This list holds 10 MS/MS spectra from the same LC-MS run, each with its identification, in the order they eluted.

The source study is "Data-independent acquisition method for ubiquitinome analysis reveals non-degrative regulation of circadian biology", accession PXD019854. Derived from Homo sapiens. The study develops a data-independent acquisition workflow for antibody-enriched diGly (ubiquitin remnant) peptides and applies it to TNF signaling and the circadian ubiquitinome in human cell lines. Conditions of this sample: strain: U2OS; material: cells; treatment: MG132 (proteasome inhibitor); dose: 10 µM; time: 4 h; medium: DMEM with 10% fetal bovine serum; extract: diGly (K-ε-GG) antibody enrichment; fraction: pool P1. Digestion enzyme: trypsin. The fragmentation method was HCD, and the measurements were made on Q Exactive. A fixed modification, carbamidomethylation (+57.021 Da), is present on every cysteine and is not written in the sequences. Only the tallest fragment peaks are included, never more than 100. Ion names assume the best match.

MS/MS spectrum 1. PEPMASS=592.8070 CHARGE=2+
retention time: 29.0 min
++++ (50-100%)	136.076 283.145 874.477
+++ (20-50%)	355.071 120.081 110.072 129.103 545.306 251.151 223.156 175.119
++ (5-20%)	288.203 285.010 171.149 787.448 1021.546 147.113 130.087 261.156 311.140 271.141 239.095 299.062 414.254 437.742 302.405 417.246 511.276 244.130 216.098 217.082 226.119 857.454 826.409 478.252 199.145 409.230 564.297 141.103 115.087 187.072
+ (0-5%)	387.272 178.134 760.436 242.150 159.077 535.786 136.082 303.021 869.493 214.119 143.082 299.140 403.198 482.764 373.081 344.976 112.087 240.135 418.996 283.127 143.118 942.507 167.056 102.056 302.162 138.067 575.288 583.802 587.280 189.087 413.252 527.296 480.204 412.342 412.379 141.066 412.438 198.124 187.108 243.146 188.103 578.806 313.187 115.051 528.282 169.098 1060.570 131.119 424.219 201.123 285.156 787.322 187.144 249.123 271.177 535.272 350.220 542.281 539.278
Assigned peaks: 175.119 y1; 288.203 y2; 417.246 y3; 545.306 y4; 787.448 y5; 874.477 y6; 437.742 y6++; 1021.546 y7; 511.276 y7++; 311.140 b2; 271.177 y2-NH3; 527.296 y4-H2O; 528.282 y4-NH3; 857.454 y6-NH3; 283.145 a2; 583.802 precursor-H2O++; 587.280 int. SK[GG]QE; 102.056 imm E; 112.087 imm R-NH3; 120.081 imm F; 136.076 imm Y
Best hit: YFSK[GG]QELR
Conf.: 99%
Theoretical neutral mass: 1183.5986 Da; Precursor error: +0.7 ppm; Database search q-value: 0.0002; Species: Homo sapiens; Precursor neutral mass: 1183.599 Da

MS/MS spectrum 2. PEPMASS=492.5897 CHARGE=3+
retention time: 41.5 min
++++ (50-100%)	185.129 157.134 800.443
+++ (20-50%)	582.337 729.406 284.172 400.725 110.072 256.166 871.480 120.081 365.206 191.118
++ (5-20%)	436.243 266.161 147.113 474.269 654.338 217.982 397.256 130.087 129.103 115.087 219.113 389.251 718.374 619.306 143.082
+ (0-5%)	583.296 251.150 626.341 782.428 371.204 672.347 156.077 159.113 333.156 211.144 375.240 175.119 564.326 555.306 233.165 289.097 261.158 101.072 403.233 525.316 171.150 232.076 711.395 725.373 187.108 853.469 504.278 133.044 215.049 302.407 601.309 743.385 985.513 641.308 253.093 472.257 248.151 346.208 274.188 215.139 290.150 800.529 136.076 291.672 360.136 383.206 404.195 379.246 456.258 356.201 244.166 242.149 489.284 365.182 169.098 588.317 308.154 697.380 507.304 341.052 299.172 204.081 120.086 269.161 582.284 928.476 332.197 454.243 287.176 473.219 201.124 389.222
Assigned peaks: 147.113 y1; 389.251 y2; 504.278 y3; 619.306 y4; 718.374 y5; 232.076 b2; 360.136 b3; 473.219 b4; 129.103 y1-H2O; 130.087 y1-NH3; 641.308 b6-H2O; 204.081 a2; 101.072 imm Q; 133.044 imm C(cam)
Best hit: ACQLSVVVDDK[GG]K
Conf.: 90%
Theoretical neutral mass: 1474.7450 Da; Precursor error: +1.6 ppm; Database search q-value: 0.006; Species: Homo sapiens; Precursor neutral mass: 1474.747 Da
Further peaks fit a co-eluting peptide: LAAFGQLHK (2+), giving 185.129 b2; 256.166 b3; 284.172 y2; 397.256 y3; 403.233 b4; 525.316 y4; 582.337 y5; 588.317 b6; 729.406 y6; 800.443 y7; 871.480 y8

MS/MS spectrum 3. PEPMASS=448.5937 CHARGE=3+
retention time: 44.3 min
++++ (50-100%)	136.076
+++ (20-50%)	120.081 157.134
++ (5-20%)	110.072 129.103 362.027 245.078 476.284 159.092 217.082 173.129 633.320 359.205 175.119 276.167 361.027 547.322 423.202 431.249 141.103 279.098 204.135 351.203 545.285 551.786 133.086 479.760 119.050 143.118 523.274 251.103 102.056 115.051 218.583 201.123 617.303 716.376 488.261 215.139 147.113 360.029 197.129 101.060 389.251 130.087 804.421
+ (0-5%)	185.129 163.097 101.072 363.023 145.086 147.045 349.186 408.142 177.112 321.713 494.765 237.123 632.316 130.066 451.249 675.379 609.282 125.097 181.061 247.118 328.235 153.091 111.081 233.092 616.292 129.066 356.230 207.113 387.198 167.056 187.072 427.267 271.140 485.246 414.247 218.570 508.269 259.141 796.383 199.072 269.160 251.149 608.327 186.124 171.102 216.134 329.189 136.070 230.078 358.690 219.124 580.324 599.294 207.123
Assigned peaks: 175.119 y1; 276.167 y2; 389.251 y3; 476.284 y4; 547.322 y5; 675.379 y6; 804.421 y7; 580.324 y9++; 185.129 b2; 427.267 b3; 259.141 y2-NH3; 186.124 y3-H2O++; 329.189 y6-H2O++; 157.134 a2; 101.072 imm Q; 102.056 imm E
Best hit: AIK[GG]IEQASLTR
Conf.: 90%
Theoretical neutral mass: 1342.7569 Da; Precursor error: +1.8 ppm; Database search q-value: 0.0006; Species: Homo sapiens; Precursor neutral mass: 1342.759 Da

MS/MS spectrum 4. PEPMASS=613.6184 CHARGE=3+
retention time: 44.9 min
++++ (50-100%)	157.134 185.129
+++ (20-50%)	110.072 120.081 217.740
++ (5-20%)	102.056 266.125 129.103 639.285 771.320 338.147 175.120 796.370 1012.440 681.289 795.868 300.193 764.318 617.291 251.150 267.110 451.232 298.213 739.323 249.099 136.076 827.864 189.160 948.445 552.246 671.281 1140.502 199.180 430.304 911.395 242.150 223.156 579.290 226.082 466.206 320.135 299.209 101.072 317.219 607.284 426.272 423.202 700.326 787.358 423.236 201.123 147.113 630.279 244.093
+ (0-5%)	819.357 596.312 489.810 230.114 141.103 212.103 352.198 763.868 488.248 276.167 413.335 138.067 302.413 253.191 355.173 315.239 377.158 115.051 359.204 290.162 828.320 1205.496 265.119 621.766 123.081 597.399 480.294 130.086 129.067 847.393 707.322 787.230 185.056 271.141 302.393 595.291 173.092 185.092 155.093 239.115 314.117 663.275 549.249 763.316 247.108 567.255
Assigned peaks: 175.120 y1; 276.167 y2; 423.202 y3; 212.103 y3++; 552.246 y4; 681.289 y5; 828.320 y6; 671.281 y10++; 771.320 y12++; 827.864 y13++; 185.129 b2; 298.213 b3; 359.204 y3-CH4SO; 488.248 y4-CH4SO; 617.291 y5-CH4SO; 663.275 y5-H2O; 911.395 y7-CH4SO; 1012.440 y8-CH4SO; 1140.502 y9-CH4SO; 639.285 y10-CH4SO++; 739.323 y12-CH4SO++; 795.868 y13-CH4SO++; 819.357 y13-NH3++; 157.134 a2; 230.114 int. QT; 239.115 int. EH-CO; 249.099 int. EH-H2O; 266.125 int. HQ; 267.110 int. EH; 320.135 int. AEH-H2O; 338.147 int. AEH; 451.232 int. IAEH; 466.206 int. AEHQ; 101.072 imm Q; 102.056 imm E; 110.072 imm H; 120.081 imm F; 796.370 y13-CH4SO++ 13C
Best hit: ALIAEHQTFM[Oxidation]EEM[Oxidation]TR
Conf.: 99%
Theoretical neutral mass: 1837.8339 Da; Precursor error: -0.3 ppm; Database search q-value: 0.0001; Precursor neutral mass: 1837.833 Da

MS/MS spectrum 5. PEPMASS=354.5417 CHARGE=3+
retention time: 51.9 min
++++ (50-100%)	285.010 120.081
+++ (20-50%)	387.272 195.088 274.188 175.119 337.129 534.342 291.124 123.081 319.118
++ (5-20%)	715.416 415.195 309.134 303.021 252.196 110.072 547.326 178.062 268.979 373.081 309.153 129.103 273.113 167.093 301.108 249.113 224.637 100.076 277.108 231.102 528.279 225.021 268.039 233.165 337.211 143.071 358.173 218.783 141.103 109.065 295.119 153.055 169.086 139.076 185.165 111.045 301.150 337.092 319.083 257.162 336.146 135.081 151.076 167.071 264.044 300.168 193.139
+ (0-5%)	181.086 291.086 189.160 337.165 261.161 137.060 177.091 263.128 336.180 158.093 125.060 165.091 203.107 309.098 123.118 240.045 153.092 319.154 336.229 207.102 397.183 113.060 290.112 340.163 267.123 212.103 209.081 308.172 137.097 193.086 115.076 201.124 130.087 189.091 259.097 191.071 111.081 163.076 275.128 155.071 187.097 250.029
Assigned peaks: 175.119 y1; 274.188 y2; 387.272 y3; 534.342 y4; 300.168 b2; 415.195 b3; 528.279 b4; 158.093 y1-NH3; 257.162 y2-NH3; 397.183 b3-H2O; 120.081 imm F
Best hit: K[GG]GDIFLVR
Conf.: 99%
Theoretical neutral mass: 1060.6029 Da; Precursor error: +0.3 ppm; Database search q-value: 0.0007; Species: Homo sapiens; Precursor neutral mass: 1060.603 Da

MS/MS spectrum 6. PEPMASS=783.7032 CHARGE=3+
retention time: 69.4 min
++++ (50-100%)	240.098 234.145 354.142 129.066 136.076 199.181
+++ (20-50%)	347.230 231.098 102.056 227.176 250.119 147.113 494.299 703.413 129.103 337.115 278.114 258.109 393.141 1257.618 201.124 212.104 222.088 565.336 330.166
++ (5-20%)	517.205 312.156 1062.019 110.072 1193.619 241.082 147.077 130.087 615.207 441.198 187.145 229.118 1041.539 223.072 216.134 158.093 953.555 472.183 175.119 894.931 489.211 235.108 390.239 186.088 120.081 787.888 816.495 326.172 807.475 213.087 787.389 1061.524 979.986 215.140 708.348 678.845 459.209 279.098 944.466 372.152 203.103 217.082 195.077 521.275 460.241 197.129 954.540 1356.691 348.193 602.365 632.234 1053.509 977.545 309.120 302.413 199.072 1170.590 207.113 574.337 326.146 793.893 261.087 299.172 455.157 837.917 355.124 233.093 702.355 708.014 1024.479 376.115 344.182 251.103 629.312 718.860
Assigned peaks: 147.113 y1; 234.145 y2; 347.230 y3; 494.299 y4; 565.336 y5; 807.475 y6; 1041.539 y8; 521.275 y8++; 1170.590 y9; 1257.618 y10; 629.312 y10++; 1356.691 y11; 678.845 y11++; 793.893 y13++; 258.109 b2; 372.152 b3; 129.103 y1-H2O; 130.087 y1-NH3; 216.134 y2-H2O; 977.545 y8-CH4SO; 1193.619 y10-CH4SO; 240.098 b2-H2O; 241.082 b2-NH3; 354.142 b3-H2O; 355.124 b3-NH3; 517.205 b4-H2O; 632.234 b5-H2O; 102.056 a1; 187.145 int. LT-CO; 197.129 int. LT-H2O; 199.072 int. SE-H2O; 201.124 int. IS; 203.103 int. TE-CO; 213.087 int. TE-H2O; 215.140 int. LT; 217.082 int. SE; 229.118 int. DL; 231.098 int. TE; 250.119 int. NY-CO; 251.103 int. YD-CO; 278.114 int. NY; 279.098 int. YD; 312.156 int. DLT-H2O; 326.172 int. LTE-H2O; 330.166 int. DLT; 344.182 int. LTE; 348.193 int. FIS; 393.141 int. NYD; 459.209 int. DLTE; 574.337 int. K[GG]AFI; 120.081 imm F; 136.076 imm Y
Best hit: EQNYDLTEVSESM[Oxidation]K[GG]AFISK
Conf.: 99%
Theoretical neutral mass: 2348.0842 Da; Precursor error: +1.5 ppm; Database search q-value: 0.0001; Species: Homo sapiens; Precursor neutral mass: 2348.088 Da
Further peaks fit a co-eluting peptide: LLYAVNTHCHADHITGSGLLR (3+), giving 175.119 y1; 227.176 b2; 390.239 b3; 602.365 y6; 703.413 y7; 816.495 y8; 953.555 y9

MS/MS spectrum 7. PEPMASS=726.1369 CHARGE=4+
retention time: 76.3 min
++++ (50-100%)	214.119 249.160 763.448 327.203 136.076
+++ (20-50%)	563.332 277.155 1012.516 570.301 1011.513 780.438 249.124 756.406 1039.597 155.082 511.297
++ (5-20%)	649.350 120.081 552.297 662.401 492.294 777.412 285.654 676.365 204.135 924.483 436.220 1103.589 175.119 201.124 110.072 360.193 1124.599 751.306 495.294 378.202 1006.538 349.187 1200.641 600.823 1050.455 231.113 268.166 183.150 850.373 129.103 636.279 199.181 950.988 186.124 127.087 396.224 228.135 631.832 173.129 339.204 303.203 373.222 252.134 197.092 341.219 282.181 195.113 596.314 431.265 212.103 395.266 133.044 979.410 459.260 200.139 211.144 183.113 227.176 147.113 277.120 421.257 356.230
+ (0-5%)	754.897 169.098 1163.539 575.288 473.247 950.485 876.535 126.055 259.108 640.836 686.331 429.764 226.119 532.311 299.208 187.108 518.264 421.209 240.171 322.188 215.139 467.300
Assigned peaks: 175.119 y1; 473.247 y5; 570.301 y6; 285.654 y6++; 780.438 y8; 1006.538 y10; 1103.589 y11; 552.297 y11++; 1200.641 y12; 600.823 y12++; 649.350 y13++; 754.897 y16++; 277.155 b2; 378.202 b3; 756.406 b7; 640.836 b13++; 360.193 b3-H2O; 596.314 b12-H2O++; 631.832 b13-H2O++; 249.160 a2; 212.103 int. GPG; 252.134 int. PGP; 268.166 int. GLP; 339.204 int. ALGP; 349.187 int. PGPP; 421.209 int. PPPE; 518.264 int. PPPPE; 110.072 imm H; 136.076 imm Y
Best hit: YITAHGLPPTASALGPGPPPPEPLPGSGPR
Conf.: 90%
Theoretical neutral mass: 2900.5185 Da; Precursor error: +0.0 ppm; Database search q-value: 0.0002; Species: Homo sapiens; Precursor neutral mass: 2900.518 Da
Further peaks fit a co-eluting peptide: VNLLSFTGSTQVGK (2+), giving 147.113 y1; 204.135 y2; 214.119 b2; 303.203 y3; 327.203 b3; 431.265 y4; 532.311 y5; 676.365 y7; 777.412 y8; 924.483 y9; 1011.513 y10; 1124.599 y11

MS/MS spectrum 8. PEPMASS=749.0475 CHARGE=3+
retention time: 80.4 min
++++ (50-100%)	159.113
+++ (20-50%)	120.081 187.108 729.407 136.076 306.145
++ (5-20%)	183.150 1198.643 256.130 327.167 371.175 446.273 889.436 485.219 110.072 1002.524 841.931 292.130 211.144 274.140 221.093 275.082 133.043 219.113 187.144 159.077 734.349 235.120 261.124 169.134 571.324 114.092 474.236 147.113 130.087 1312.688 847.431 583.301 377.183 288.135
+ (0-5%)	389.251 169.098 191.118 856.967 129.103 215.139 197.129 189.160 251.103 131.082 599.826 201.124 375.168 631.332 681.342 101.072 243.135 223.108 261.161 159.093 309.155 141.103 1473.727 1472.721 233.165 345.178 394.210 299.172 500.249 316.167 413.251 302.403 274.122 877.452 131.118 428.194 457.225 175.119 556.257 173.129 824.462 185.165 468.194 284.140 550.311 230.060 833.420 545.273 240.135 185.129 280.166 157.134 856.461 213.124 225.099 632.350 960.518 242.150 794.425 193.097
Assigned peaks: 147.113 y1; 389.251 y2; 446.273 y3; 632.350 y4; 729.407 y5; 889.436 y6; 1002.524 y7; 1198.643 y9; 599.826 y9++; 1312.688 y10; 1472.721 y11; 841.931 y13++; 877.452 y14++; 187.108 b2; 274.140 b3; 345.178 b4; 129.103 y1-H2O; 130.087 y1-NH3; 833.420 y13-NH3++; 169.098 b2-H2O; 256.130 b3-H2O; 327.167 b4-H2O; 474.236 b5-H2O; 545.273 b6-H2O; 159.113 a2; 131.082 int. SA-CO; 159.077 int. SA; 169.134 int. PV-CO; 183.150 int. PI-CO; 191.118 int. AF-CO; 197.129 int. PV; 211.144 int. PI; 219.113 int. AF; 274.122 int. IC; 275.082 int. CN; 284.140 int. PW; 288.135 int. SAF-H2O; 306.145 int. SAF; 316.167 int. FAP; 371.175 int. PIC; 377.183 int. SAFA; 485.219 int. PICN; 583.301 int. PWGK[GG]; 681.342 int. PICNPV; 120.081 imm F; 133.043 imm C(cam); 159.093 imm W; 1473.727 y11 13C
Best hit: SVSAFAPICNPVLCPWGK[GG]K
Conf.: 99%
Theoretical neutral mass: 2244.1184 Da; Precursor error: +1.0 ppm; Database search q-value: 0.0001; Species: Homo sapiens; Precursor neutral mass: 2244.121 Da

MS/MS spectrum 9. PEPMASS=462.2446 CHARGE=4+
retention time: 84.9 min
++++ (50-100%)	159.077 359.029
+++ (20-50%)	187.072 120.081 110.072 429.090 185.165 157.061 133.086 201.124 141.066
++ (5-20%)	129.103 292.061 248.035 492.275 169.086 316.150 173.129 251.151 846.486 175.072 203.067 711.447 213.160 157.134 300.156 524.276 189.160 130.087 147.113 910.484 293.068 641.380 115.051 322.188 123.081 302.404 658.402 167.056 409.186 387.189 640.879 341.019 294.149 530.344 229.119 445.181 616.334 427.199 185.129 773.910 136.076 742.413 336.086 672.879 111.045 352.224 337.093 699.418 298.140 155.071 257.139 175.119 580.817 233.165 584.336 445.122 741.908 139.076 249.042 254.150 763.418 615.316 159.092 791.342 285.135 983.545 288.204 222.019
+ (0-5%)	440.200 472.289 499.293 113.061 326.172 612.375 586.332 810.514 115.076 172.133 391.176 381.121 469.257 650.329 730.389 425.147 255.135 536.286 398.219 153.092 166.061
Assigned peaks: 147.113 y1; 294.149 y2; 536.286 y3; 650.329 y4; 763.418 y5; 910.484 y6; 524.276 y7++; 580.817 y8++; 616.334 y9++; 672.879 y10++; 730.389 y11++; 773.910 y12++; 187.072 b2; 300.156 b3; 387.189 b4; 129.103 y1-H2O; 130.087 y1-NH3; 472.289 y3-CH4SO; 586.332 y4-CH4SO; 699.418 y5-CH4SO; 846.486 y6-CH4SO; 983.545 y7-CH4SO; 492.275 y7-CH4SO++; 584.336 y9-CH4SO++; 640.879 y10-CH4SO++; 741.908 y12-CH4SO++; 159.077 a2; 298.140 int. LSD-H2O; 316.150 int. LSD; 322.188 int. ALH; 398.219 int. LHF; 469.257 int. ALHF; 110.072 imm H; 120.081 imm F; 641.380 y10-CH4SO++ 13C; 742.413 y12-CH4SO++ 13C
Best hit: DALSDLALHFLNK[GG]M[Oxidation]K
Conf.: 99%
Theoretical neutral mass: 1844.9455 Da; Precursor error: +2.1 ppm; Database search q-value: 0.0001; Species: Homo sapiens; Precursor neutral mass: 1844.949 Da

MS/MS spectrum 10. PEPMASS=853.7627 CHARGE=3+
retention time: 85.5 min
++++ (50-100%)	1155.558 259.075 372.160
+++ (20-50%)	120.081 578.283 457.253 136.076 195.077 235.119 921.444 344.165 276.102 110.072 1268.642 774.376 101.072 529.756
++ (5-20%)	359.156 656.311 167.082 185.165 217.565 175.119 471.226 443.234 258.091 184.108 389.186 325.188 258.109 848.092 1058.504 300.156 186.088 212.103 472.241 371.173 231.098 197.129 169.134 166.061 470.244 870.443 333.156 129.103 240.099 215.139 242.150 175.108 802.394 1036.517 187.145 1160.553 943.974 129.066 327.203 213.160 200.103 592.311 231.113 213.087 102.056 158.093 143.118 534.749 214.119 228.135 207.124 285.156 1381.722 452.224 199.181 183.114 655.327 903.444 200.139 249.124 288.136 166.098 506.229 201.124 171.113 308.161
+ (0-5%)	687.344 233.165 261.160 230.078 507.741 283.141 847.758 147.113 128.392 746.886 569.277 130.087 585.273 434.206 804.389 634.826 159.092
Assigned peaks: 175.119 y1; 457.253 y4; 687.344 y6; 774.376 y7; 1058.504 y9; 529.756 y9++; 1155.558 y10; 578.283 y10++; 1268.642 y11; 634.826 y11++; 1381.722 y12; 870.443 y15++; 943.974 y16++; 1036.517 y18++; 276.102 b2; 389.186 b3; 921.444 b8; 158.093 y1-NH3; 452.224 y8-H2O++; 746.886 y13-NH3++; 212.103 b2-CH4SO; 258.091 b2-H2O; 259.075 b2-NH3; 325.188 b3-CH4SO; 371.173 b3-H2O; 372.160 b3-NH3; 470.244 b4-H2O; 471.226 b4-NH3; 585.273 b5-NH3; 655.327 b6-H2O; 656.311 b6-NH3; 802.394 b7-H2O; 903.444 b8-H2O; 1160.553 b10-H2O; 101.072 a1; 847.758 precursor-H2O+++; 848.092 precursor-NH3+++; 185.165 int. LV-CO; 186.088 int. NA; 207.124 int. PH-CO; 213.087 int. TE-H2O; 213.160 int. LV; 214.119 int. VN; 231.098 int. TE; 231.113 int. FT-H2O; 235.119 int. PH; 240.099 int. EQ-H2O; 242.150 int. QI; 249.124 int. FT; 258.109 int. EQ; 283.141 int. GPQ; 285.156 int. VNA; 327.203 int. LVN; 333.156 int. NAF; 359.156 int. TEQ; 434.206 int. NAFT; 472.241 int. TEQI; 506.229 int. FTEQ; 102.056 imm E; 110.072 imm H; 120.081 imm F
Best hit: QM[Oxidation]LVNAFTEQILPHFSTEGPQR
Conf.: 99%
Theoretical neutral mass: 2558.2588 Da; Precursor error: +2.9 ppm; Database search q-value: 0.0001; Species: Homo sapiens; Precursor neutral mass: 2558.266 Da